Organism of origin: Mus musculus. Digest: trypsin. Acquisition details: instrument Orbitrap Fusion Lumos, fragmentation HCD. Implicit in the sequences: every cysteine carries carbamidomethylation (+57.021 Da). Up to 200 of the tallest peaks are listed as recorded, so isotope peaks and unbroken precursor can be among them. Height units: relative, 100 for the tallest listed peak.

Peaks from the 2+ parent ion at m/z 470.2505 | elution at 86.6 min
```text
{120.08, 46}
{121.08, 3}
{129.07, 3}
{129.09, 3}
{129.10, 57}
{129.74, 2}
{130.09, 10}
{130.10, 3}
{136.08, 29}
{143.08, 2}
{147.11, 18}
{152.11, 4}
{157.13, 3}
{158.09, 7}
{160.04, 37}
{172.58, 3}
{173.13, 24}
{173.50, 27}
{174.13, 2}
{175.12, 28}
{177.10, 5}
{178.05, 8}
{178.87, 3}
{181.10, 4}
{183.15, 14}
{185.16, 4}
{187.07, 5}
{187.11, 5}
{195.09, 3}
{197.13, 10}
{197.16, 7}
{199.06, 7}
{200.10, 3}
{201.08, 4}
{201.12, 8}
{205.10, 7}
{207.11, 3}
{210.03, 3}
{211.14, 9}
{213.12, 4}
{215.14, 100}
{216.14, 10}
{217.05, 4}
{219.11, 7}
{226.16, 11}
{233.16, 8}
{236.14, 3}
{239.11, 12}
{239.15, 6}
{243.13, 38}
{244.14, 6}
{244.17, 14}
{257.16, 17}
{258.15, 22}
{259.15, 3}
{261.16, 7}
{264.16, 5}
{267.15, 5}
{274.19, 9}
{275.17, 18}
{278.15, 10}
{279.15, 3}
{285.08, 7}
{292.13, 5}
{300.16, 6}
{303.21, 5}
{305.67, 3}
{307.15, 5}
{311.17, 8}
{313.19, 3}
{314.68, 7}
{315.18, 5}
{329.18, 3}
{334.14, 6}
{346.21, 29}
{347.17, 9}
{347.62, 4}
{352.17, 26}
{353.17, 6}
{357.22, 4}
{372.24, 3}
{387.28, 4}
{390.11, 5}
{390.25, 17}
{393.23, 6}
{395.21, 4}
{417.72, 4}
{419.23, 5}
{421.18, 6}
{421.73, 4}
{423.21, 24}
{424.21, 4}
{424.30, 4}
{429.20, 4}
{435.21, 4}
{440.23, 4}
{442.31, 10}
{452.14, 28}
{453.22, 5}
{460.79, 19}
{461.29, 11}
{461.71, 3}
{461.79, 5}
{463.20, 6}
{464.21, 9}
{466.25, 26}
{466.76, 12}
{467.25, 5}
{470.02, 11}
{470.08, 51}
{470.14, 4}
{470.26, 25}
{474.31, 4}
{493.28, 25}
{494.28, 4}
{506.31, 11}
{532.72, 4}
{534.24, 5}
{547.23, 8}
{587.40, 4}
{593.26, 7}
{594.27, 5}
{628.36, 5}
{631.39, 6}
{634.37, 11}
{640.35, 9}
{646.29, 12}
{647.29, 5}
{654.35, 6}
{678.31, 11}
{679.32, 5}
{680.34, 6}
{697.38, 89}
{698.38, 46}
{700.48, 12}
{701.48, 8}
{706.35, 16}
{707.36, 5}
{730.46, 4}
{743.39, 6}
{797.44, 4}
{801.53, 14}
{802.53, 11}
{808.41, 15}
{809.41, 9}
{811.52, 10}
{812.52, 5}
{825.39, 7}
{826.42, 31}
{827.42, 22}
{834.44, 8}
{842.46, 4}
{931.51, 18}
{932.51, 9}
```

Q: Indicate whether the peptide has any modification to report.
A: Modifications to report: none.

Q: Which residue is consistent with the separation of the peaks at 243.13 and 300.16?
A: The gap amounts to 57.03; the matching residue is glycine (G) at residue mass 57.02.

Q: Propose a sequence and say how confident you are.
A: LEGFFAQK (99%)

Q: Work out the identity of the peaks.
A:
120.08: imm(F)
121.08: imm(F) iso1
129.10: y1-H2O
130.09: y1-NH3
147.11: y1
215.14: a2
216.14: a2 iso1
243.13: b2
244.14: b2 iso1
257.16: y2-H2O
258.15: y2-NH3
259.15: y2-NH3 iso1
275.17: y2
300.16: b3
329.18: y3-NH3
334.14: int(EGF)
346.21: y3
347.17: int(FAQ)
352.17: int(GFF)
353.17: int(GFF) iso1
423.21: int(GFFA)
424.21: int(GFFA) iso1
493.28: y4
494.28: y4 iso1
640.35: y5
680.34: y6-NH3
697.38: y6
698.38: y6 iso1
808.41: y7-H2O
809.41: y7-H2O iso1
826.42: y7
827.42: y7 iso1

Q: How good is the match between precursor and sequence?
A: Since the calculated m/z is 470.2504, the error works out to +0.3 ppm.

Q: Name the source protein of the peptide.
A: Deoxyribonuclease-2-alpha (Dnase2, P56542), residues 188 to 195 (shared; other genes: 1).